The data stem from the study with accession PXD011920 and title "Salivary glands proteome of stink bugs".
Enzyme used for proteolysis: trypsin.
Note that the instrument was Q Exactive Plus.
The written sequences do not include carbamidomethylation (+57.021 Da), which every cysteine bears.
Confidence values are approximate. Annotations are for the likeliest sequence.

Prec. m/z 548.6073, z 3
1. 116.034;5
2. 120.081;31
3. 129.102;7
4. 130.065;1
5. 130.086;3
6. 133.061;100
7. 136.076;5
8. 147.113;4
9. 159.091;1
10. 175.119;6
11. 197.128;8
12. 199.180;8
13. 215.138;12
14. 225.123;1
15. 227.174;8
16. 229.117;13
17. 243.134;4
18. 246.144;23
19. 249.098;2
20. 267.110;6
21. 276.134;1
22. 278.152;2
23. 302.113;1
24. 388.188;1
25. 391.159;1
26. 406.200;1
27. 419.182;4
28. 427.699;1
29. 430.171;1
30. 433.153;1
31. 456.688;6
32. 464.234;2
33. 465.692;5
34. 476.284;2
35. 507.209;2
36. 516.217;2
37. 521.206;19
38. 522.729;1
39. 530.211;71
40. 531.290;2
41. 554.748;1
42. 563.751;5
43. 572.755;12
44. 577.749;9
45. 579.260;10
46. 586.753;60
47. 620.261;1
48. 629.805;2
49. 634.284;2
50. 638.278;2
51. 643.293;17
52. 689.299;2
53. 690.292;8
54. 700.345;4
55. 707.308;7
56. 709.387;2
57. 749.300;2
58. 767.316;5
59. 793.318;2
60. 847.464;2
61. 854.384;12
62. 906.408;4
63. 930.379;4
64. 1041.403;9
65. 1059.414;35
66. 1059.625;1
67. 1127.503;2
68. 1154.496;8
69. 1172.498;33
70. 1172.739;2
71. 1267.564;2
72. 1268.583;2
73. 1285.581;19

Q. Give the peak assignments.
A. 133.061: y1, 246.144: y2, 267.110: b2, 767.316: b6, 930.379: b7, 465.692: b7++, 1059.414: b8, 530.211: b8++, 1172.498: b9, 586.753: b9++, 1285.581: b10, 643.293: b10++, 116.034: y1-NH3, 229.117: y2-NH3, 249.098: b2-H2O, 620.261: b5-H2O, 749.300: b6-H2O, 456.688: b7-H2O++, 1041.403: b8-H2O, 521.206: b8-H2O++, 1154.496: b9-H2O, 577.749: b9-H2O++, 1267.564: b10-H2O, 634.284: b10-H2O++, 199.180: internal IL-CO, 215.138: internal EI-CO, 225.123: internal EI-H2O, 227.174: internal IL, 243.134: internal EI, 430.171: internal HEY, 120.081: immonium F, 136.076: immonium Y

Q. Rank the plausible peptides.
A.
* EHSFHEYEILILN | 99%

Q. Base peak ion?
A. Peak m/z 133.061 -> y1: the last residue (N), charge 1+.

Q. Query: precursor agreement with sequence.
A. Calculation gives m/z 548.6070, hence an error of +0.6 ppm.